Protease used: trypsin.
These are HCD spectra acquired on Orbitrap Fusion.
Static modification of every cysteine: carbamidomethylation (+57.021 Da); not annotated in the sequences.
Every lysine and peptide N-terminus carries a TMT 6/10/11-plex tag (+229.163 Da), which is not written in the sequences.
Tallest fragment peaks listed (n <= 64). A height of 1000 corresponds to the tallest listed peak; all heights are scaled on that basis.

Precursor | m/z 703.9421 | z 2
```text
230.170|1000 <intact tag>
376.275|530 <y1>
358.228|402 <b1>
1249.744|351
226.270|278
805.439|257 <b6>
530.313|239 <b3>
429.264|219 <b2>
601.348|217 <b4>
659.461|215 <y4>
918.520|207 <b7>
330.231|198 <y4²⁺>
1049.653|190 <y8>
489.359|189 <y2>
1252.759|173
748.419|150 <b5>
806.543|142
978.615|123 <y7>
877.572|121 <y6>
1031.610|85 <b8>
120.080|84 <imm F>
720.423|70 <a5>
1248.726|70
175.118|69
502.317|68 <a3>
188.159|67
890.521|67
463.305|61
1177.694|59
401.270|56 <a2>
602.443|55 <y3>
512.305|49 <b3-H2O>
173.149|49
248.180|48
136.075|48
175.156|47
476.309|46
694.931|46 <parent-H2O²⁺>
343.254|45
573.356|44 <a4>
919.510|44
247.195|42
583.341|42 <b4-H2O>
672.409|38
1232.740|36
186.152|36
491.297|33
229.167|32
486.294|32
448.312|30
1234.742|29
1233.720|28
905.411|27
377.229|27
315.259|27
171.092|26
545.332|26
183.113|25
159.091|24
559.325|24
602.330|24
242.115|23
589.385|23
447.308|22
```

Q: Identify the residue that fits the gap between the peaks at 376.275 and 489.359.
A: The residue matching the gap of 113.084 is leucine or isoleucine (L/I), residue mass 113.084.

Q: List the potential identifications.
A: QATAFGLLK [firm, 99%]

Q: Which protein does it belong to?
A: Small subunit processome component 20 homolog (UTP20, O75691), residues 2221 to 2229.

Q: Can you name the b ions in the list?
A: b1, b2, b3, b4, b5, b6, b7 and b8.

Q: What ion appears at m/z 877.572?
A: The peak at m/z 877.572 is the ion y6, which here means the last 6 residues (AFGLLK), charge 1+.